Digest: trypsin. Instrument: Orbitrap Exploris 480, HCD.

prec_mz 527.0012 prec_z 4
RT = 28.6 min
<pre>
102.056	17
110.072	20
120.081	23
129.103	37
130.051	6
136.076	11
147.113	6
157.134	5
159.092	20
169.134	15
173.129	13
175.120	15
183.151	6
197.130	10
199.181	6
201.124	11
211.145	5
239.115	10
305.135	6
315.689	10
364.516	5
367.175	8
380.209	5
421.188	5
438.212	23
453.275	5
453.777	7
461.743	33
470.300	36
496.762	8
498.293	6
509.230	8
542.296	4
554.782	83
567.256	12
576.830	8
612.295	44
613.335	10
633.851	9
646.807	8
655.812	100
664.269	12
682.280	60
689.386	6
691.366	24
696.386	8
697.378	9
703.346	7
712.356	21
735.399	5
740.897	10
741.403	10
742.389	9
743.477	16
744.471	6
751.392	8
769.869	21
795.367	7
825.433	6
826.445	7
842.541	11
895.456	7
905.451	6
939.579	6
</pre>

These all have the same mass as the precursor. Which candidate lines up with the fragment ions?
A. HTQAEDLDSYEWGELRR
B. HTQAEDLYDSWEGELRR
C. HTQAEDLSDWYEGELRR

The answer is C. b and y ions with a match: 12 for A, 12 for B and 15 for C.

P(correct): 99%
Explained peaks: 102.056: immonium E, 110.072: immonium H, 136.076: immonium Y, 159.092: immonium W, 173.129: int. LS-CO, 175.120: y1, 201.124: int. LS, 239.115: b2, 315.689: y5 2+, 367.175: b3, 380.209: y6 2+, 421.188: b4-NH3, 438.212: b4, 461.743: y7 2+, 554.782: y8 2+, 567.256: b5, 612.295: y9 2+, 646.807: y10-H2O 2+, 655.812: y10 2+, 664.269: b6-H2O, 682.280: b6, 703.346: y11-H2O 2+, 712.356: y11 2+, 741.403: y6-H2O, 742.389: y6-NH3, 769.869: y12 2+, 795.367: b7, 905.451: y7-NH3